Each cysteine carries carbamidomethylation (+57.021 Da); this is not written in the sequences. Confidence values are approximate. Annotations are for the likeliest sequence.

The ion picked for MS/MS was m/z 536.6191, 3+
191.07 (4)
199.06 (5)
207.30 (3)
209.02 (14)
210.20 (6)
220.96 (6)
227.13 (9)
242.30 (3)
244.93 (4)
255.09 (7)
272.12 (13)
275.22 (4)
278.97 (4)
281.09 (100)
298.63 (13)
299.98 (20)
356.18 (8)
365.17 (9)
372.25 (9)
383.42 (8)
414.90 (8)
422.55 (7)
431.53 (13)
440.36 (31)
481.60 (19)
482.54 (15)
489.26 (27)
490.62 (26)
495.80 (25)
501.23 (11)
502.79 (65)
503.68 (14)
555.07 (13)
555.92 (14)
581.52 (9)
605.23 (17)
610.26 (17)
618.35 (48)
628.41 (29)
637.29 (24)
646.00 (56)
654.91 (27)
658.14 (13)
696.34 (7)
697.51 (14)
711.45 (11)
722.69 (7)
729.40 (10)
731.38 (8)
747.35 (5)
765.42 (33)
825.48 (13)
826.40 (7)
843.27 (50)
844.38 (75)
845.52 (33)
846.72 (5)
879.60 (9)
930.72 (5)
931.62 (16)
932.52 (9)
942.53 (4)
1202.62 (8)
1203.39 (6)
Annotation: 646.00 (y_12-H2O++), 843.27 (b_8), 618.35 (y_5), 765.42 (y_6), 440.36 (y_7++), 628.41 (b_6), 654.91 (y_12++), 489.26 (y_4), 490.62 (y_8++), 495.80 (b_9++), 299.98 (b_2), 610.26 (b_6-H2O), 825.48 (b_8-H2O), 272.12 (a_2), 711.45 (y_13++ or b_7-H2O), 729.40 (b_7), 879.60 (y_7), 365.17 (b_7++), 383.42 (y_6++), 1202.62 (b_11-H2O), 731.38 (b_13++), 356.18 (b_7-H2O++), 422.55 (b_8++), 747.35 (y_6-H2O), 275.22 (y_2)
Putative peptide: WLGGTLTNFETIQK
Chance of being right: 0.99
Elemental formula: C74H114N18O22; Bonds covered: 8 of 13; Protein: Small ribosomal subunit protein uS2 (rpsB, P21464); Species: Bacillus subtilis; Observed mass: 1606.835 Da; Order taken from the database: W1-L2, G3-L6, T11-I12

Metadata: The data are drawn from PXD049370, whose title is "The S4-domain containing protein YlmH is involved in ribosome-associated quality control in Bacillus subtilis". Biological source: Bacillus subtilis subsp. subtilis str. 168. Experimental condition: strain: 168; material: cells; medium: LB; extract: anti-FLAG affinity pull-down, in-gel tryptic digest. Digestion: trypsin. Recorded on Q Exactive Plus. Low-resolution MS/MS; allow 0.5 m/z on fragment masses.